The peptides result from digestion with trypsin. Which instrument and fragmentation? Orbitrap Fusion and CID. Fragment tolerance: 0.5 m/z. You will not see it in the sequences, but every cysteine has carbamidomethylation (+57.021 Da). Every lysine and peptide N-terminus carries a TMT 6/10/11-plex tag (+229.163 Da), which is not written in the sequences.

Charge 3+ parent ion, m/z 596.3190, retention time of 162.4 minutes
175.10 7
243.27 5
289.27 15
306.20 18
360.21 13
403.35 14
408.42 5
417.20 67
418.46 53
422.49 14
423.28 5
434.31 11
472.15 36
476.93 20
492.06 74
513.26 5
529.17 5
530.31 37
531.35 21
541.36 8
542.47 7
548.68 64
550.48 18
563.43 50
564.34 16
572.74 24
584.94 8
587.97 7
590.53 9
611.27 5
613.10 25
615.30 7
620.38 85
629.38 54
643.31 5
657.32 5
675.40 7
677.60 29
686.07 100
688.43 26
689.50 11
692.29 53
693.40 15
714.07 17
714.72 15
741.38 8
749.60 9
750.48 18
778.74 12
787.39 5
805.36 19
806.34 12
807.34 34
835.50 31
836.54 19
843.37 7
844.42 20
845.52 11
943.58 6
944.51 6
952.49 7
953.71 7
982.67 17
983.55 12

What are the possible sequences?
TPLFFFLEEQMR
How sure: 0.99
Competing matches: none found

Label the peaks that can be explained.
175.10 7 y1
243.27 5 ?
289.27 15 ?
306.20 18 y2
360.21 13 ?
403.35 14 y6²⁺
408.42 5 ?
417.20 67 y3-NH3
418.46 53 ?
422.49 14 ?
423.28 5 ?
434.31 11 y3
472.15 36 ?
476.93 20 y7²⁺
492.06 74 b6²⁺
513.26 5 ?
529.17 5 ?
530.31 37 ?
531.35 21 ?
541.36 8 b3
542.47 7 ?
548.68 64 b7²⁺
550.48 18 y8²⁺
563.43 50 y4
564.34 16 y4 M+1
572.74 24 ?
584.94 8 ?
587.97 7 ?
590.53 9 precursor-H2O³⁺
611.27 5 ?
613.10 25 b8²⁺
615.30 7 ?
620.38 85 ?
629.38 54 ?
643.31 5 ?
657.32 5 ?
675.40 7 ?
677.60 29 b9²⁺
686.07 100 ?
688.43 26 b4
689.50 11 b4 M+1
692.29 53 y5
693.40 15 y5 M+1
714.07 17 ?
714.72 15 ?
741.38 8 b10²⁺
749.60 9 ?
750.48 18 ?
778.74 12 ?
787.39 5 y6-H2O
805.36 19 y6
806.34 12 y6 M+1
807.34 34 b11²⁺
835.50 31 b5
836.54 19 b5 M+1
843.37 7 ?
844.42 20 ?
845.52 11 ?
943.58 6 ?
944.51 6 ?
952.49 7 y7
953.71 7 ?
982.67 17 b6
983.55 12 b6 M+1

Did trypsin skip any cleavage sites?
No missed cleavages.

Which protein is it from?
ATP-dependent RNA helicase of the SFI superfamily (PAPYR_5363, A0ABQ8ULL2), residues 1527 to 1538.

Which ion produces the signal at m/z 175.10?
m/z 175.10 is identified as y1, representing the last residue (R), charge 1+.